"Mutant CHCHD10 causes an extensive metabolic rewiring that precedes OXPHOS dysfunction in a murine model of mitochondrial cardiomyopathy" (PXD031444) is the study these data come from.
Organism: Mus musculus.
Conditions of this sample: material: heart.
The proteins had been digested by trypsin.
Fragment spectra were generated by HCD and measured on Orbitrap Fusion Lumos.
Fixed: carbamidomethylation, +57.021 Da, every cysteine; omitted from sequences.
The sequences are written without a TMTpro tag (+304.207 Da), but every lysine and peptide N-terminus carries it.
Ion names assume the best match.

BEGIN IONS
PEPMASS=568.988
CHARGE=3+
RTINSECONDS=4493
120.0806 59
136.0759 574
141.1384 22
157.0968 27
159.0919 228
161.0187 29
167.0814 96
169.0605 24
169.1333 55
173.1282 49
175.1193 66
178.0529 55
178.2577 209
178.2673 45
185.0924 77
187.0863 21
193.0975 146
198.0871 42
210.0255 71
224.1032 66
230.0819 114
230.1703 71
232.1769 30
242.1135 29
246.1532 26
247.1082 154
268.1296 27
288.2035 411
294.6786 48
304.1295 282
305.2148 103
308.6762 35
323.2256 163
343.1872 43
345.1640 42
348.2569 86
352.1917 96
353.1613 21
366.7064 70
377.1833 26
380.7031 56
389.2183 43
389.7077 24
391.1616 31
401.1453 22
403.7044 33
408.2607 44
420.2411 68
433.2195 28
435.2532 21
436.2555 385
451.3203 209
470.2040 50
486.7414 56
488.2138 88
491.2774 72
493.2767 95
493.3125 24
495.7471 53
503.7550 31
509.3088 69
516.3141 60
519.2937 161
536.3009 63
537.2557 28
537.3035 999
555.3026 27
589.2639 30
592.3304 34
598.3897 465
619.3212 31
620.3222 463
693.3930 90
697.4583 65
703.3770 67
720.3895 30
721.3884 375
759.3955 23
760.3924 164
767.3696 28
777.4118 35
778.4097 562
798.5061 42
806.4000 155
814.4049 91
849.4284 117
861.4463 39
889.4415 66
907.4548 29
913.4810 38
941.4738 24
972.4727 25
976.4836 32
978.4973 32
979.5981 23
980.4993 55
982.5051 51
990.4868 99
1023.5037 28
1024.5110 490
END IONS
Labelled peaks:
  451.3203 y1 +K
  598.3897 y2 +F
  697.4583 y3 +V
  798.5061 y4 +T
  420.2411 b1 +D
  491.2774 b2 +A
  620.3222 b3 +E
  806.4000 b4 +W
  907.4548 b5 +T
  889.4415 b5-18
  990.4868 b6-18
  592.3304 a3
  778.4097 a4
  120.0806 F immonium
  159.0919 W immonium
  305.2148 tag ion
Match: DAEWTTVFK (confident)
PTMs: only the fixed ones | Molecular formula: C67[13C]14H123N13[15N]4O22 | Cleavages seen: 8 of 8 | Organism: Mus musculus | Neutral mass: 1703.942 Da | Residues whose order the peaks leave open: none